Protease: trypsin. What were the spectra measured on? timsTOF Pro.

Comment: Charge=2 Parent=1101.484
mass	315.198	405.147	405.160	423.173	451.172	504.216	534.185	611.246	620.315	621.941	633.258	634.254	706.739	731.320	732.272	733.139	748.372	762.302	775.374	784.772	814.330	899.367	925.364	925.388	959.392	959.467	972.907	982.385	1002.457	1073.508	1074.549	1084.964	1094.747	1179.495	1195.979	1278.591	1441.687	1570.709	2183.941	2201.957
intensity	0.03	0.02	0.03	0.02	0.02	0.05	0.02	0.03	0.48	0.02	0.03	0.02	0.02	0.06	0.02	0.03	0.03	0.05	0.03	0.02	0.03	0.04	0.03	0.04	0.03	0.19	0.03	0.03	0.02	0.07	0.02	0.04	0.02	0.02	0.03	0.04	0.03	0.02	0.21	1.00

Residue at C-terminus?
Arginine (R)

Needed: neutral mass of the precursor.
Mass (neutral) 2200.953 Da, computed as (m/z − 1.00728) × 2.

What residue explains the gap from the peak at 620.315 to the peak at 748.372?
The interval measures 128.057 and matches glutamine (Q), residue mass 128.059.

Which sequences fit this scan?
M[Oxidation]QEVEEYGFNPNQPSNFR
Confidence: 0.99
Other candidates: none found

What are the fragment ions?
[(2201.957, "parent"), (620.315, "y5"), (959.467, "y8"), (1073.508, "y9"), (762.302, "b6"), (504.216, "b4"), (982.385, "b8"), (633.258, "b5"), (925.364, "b7"), (748.372, "y6"), (1179.495, "b10-CH4SO"), (405.147, "b3")]

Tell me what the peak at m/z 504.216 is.
Ion b4 is the peak at m/z 504.216: the first 4 residues (MQEV), charge 1+.